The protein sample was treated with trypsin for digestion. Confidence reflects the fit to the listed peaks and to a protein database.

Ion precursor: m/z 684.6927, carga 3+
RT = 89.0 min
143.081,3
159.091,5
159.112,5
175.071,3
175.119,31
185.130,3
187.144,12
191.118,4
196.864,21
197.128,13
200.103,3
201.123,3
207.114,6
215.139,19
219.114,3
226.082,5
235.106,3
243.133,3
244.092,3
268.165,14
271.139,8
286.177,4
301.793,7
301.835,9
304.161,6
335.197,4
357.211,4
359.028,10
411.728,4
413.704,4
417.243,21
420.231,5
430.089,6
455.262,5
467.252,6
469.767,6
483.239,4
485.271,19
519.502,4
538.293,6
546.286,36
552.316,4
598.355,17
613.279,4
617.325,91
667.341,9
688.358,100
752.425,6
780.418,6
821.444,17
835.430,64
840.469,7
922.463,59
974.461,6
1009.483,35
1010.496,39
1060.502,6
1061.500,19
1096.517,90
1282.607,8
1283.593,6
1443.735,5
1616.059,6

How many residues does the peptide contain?
20 amino acid residues.

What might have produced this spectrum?
ITAAQIATSVSSSFAAELER 99%

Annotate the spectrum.
175.12 → y_1
304.16 → y_2
417.24 → y_3
546.29 → y_4
617.33 → y_5
688.36 → y_6
835.43 → y_7
922.46 → y_8
1009.48 → y_9
1096.52 → y_10
1282.61 → y_12
215.14 → b_2
286.18 → b_3
357.21 → b_4
485.27 → b_5
598.36 → b_6
197.13 → b_2-H2O
268.17 → b_3-H2O
467.25 → b_5-H2O
752.43 → b_8-H2O
187.14 → a_2
143.08 → int. AA
175.07 → int. SS
185.13 → int. IA
191.12 → int. FA-CO
200.10 → int. AQ
207.11 → int. SF-CO
219.11 → int. FA
235.11 → int. SF
243.13 → int. EL
271.14 → int. AAQ

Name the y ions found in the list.
y1, y2, y3, y4, y5, y6, y7, y8, y9, y10 and y12.

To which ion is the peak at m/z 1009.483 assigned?
m/z 1009.483 is y_9: the last 9 residues (SSFAAELER), charge 1+.